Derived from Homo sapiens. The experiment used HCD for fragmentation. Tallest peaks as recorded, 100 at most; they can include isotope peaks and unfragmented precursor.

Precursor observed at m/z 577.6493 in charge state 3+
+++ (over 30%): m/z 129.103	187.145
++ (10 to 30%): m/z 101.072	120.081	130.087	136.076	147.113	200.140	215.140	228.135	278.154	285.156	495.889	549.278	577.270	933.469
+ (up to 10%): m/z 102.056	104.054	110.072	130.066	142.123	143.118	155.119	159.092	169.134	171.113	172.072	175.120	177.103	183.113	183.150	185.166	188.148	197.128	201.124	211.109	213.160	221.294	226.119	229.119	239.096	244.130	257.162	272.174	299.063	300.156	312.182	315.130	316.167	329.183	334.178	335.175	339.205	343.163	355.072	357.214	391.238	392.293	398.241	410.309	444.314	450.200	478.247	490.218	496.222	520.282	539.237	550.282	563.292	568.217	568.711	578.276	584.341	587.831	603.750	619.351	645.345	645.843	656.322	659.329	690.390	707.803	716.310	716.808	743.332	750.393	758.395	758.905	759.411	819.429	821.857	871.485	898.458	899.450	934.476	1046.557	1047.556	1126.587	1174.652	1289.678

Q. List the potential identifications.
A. TLNLDKINEAVELMK (secure)

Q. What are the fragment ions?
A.
147.113	y1 +K
278.154	y2 +M
391.238	y3 +L
520.282	y4 +E
619.351	y5 +V
690.390	y6 +A
819.429	y7 +E
933.469	y8 +N
1046.557	y9 +I
1174.652	y10 +K
587.831	y10 2+
1289.678	y11 +D
645.345	y11 2+
758.905	y13 2+ +NL
215.140	b2 +TL
329.183	b3 +N
129.103	y1-H2O
130.087	y1-NH3
750.393	y13-NH3 2+
197.128	b2-H2O
187.145	a2
143.118	internal-AV-CO
171.113	internal-AV
200.140	internal-LN-CO
201.124	internal-LD-CO
228.135	internal-LN
229.119	internal-LD
244.130	internal-DK
300.156	internal-EAV
315.130	internal-NEA
343.163	internal-NLD
357.214	internal-LDK
102.056	E immonium
104.054	M immonium
188.148	a2 isotope
645.843	y11 2+ isotope
759.411	y13 2+ isotope
934.476	y8 isotope
1047.556	y9 isotope

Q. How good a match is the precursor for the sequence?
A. The theoretical value, m/z 577.6501, yields a relative error of -1.4 ppm.

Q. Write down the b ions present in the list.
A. b2 and b3.